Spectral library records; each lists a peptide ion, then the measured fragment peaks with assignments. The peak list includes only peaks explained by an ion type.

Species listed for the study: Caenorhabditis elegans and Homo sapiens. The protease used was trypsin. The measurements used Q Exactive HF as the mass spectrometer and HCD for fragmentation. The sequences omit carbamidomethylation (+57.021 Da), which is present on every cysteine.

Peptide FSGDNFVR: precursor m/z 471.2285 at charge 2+
72.082 19% <imm V>
87.056 2% <imm N>
88.040 3% <imm D>
120.081 100% <imm F>
158.093 4% <y1-17>
175.119 16% <y1>
207.113 20% <a2>
235.108 5% <b2>
287.101 2% <GDN internal>
535.299 11% <y4>
707.350 17% <y6>
794.382 18% <y7>
Certainty: confident

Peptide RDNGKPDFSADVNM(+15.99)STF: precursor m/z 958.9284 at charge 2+
187.070 10% <AD internal>
189.087 11% <ST internal>
213.086 13% <PD internal>
262.085 21% <NM(+15.99) internal>
272.134 18% <b2>
571.293 100% <b5>
602.273 31% <b11^2>
615.246 17% <y5>
700.314 13% <b13-17^2>
708.820 19% <b13^2>
783.371 44% <b7>
930.433 19% <b8>
1088.503 20% <b10>
1203.531 59% <b11>
1302.613 26% <b12>
1346.542 15% <y12>
1416.630 22% <b13>
Certainty: confident

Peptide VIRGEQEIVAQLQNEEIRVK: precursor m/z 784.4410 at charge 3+
185.165 13% <a2>
200.103 18% <AQ internal>
213.160 10% <b2>
242.150 8% <QL internal>
299.171 14% <VAQ internal>
398.205 8% <b7-17^2>
402.285 15% <y3>
406.717 31% <b7^2>
463.259 39% <b8^2>
499.768 9% <y8-17^2>
512.793 21% <b9^2>
515.366 19% <y4>
548.308 10% <b10^2>
620.336 9% <y10-17^2>
644.410 15% <y5>
683.382 11% <b6>
773.452 20% <y6>
812.427 100% <b7>
887.495 49% <y7>
925.510 83% <b8>
963.525 22% <y16^2>
996.586 17% <a9>
998.526 24% <y8-17>
1015.553 60% <y8>
1024.581 44% <b9>
1067.621 8% <a10>
1095.616 38% <b10>
1128.639 46% <y9>
1223.670 38% <b11>
1239.660 9% <y10-17>
1256.698 27% <y10>
1310.699 11% <y11-17>
1327.731 31% <y11>
1336.765 10% <b12>
1426.812 10% <y12>
Certainty: confident

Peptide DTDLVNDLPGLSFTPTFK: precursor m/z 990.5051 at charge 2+
147.113 5% <y1>
155.081 5% <PG internal>
171.113 4% <GL internal>
181.097 4% <TP-18 internal>
185.166 5% <LV-28 internal>
189.087 5% <a2>
199.072 21% <b2-18>
199.106 5% <TP internal>
201.123 9% <LS internal>
213.160 5% <LV internal>
217.082 15% <b2>
229.118 11% <DL internal>
230.078 8% <ND internal>
268.165 7% <LPG internal>
294.181 14% <y2>
314.098 40% <b3-18>
329.146 10% <VND internal>
330.168 6% <TDL internal>
332.109 100% <b3>
343.161 8% <NDL internal>
355.199 5% <PGLS internal>
395.230 5% <y3>
405.213 4% <GLSF internal>
417.198 17% <a4>
427.183 5% <b4-18>
442.229 6% <DLVN internal>
445.193 45% <b4>
474.271 11% <y4-18>
492.282 73% <y4>
502.270 4% <PGLSF internal>
516.270 4% <a5>
526.248 4% <b5-18>
544.260 13% <b5>
575.319 6% <y5-18>
593.331 20% <y5>
603.310 10% <PGLSFT internal>
740.397 7% <y6>
773.323 6% <b7>
827.434 17% <y7>
940.510 4% <y8>
997.535 7% <y9>
1076.583 8% <y10-18>
1094.589 74% <y10>
1207.671 11% <y11>
1322.706 5% <y12>
1436.745 18% <y13>
1535.816 5% <y14>
Certainty: confident

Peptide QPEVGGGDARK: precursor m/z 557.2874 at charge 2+
84.081 34% <imm K-17>
101.072 28% <a1>
102.056 35% <imm E>
129.103 67% <y1-18>
130.086 27% <y1-17>
147.113 78% <y1>
208.109 36% <b2-18>
209.093 15% <b2-17>
226.120 9% <b2>
338.134 44% <b3-17>
374.251 43% <y3>
435.724 10% <y9-18^2>
475.227 9% <b10-18^2>
484.234 39% <b10^2>
548.282 100% <p-18^2>
548.776 34% <p-17^2>
603.322 19% <y6>
660.344 79% <y7>
722.312 20% <b8-18>
759.415 13% <y8>
888.450 15% <y9>
Certainty: confident